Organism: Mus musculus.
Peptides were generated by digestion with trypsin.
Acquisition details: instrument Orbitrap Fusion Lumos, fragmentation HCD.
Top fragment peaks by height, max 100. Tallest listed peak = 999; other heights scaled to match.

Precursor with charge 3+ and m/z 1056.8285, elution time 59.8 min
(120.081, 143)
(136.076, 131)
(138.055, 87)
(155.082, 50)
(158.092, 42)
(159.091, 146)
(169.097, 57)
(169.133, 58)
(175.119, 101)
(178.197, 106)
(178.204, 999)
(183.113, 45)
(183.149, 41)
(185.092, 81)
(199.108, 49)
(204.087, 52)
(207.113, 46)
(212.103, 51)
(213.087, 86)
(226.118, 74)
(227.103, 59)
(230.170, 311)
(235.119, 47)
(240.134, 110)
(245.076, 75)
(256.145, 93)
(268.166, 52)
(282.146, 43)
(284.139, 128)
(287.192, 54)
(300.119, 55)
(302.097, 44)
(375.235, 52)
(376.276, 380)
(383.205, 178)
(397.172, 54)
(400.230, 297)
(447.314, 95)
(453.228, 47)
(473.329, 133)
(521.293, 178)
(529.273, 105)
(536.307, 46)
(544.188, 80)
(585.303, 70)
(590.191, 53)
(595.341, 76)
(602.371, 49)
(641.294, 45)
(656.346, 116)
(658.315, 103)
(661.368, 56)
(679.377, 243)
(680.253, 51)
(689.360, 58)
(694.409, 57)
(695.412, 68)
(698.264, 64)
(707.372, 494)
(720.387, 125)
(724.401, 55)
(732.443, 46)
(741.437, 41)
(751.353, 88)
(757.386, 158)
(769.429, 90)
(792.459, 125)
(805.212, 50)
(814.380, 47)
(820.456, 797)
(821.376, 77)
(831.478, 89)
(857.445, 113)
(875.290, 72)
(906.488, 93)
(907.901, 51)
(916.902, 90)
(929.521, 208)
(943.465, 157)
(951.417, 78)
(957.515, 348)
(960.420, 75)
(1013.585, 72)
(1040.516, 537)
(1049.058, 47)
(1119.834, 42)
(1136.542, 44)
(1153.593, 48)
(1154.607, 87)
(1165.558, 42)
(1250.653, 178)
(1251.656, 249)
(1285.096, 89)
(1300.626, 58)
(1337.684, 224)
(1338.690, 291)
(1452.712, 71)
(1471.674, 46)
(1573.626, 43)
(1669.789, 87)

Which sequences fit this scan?
(+229.16)-GFSWLHPDSEDSEDSPLPWVEEPQR
Confidence in the match: 99%

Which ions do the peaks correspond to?
120.08: imm F, 158.09: y1-NH3, 159.09: imm W, 175.12: y1, 230.17: cleaved tag, 287.19: b1, 300.12: internal PDS, 383.21: y3-NH3, 400.23: y3, 521.29: b3, 529.27: y4, 544.19: internal PDSED, 585.30: b8²⁺, 641.29: y5-NH3, 658.32: y5, 679.38: a4, 689.36: b4-H2O, 707.37: b4, 757.39: y6, 792.46: a5, 820.46: b5, 929.52: a6, 943.47: y7, 957.52: b6, 1040.52: y8, 1153.59: y9, 1250.65: y10, 1251.66: y10+i, 1337.68: y11, 1338.69: y11+i, 1452.71: y12

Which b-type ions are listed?
b1, b3, b4, b5, b6 and b8.

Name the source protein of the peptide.
C-type lectin domain family 14 member A (Clec14a, Q8VCP9), residues 112 to 136.